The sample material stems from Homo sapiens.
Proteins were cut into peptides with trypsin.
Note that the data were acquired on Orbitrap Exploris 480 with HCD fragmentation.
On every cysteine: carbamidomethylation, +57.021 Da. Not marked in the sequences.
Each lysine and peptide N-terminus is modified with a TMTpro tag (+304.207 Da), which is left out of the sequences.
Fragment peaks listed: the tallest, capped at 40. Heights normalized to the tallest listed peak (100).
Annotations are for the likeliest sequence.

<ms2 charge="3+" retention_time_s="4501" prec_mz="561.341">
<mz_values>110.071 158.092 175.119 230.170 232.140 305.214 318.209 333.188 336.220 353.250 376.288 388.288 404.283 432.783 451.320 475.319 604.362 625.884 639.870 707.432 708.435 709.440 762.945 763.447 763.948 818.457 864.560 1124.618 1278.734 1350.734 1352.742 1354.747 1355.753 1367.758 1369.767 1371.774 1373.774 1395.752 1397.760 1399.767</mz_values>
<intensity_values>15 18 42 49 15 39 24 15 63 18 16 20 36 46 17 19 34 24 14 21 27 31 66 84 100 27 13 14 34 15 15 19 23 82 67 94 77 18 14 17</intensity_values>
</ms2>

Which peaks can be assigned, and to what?
158.092: y1-NH3
175.119: y1
305.214: whole tag
376.288: a1
404.283: b1
475.319: b2
604.362: b3
639.870: y8 2+
1278.734: y8

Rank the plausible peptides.
VAEITKEQR [very likely, 95%]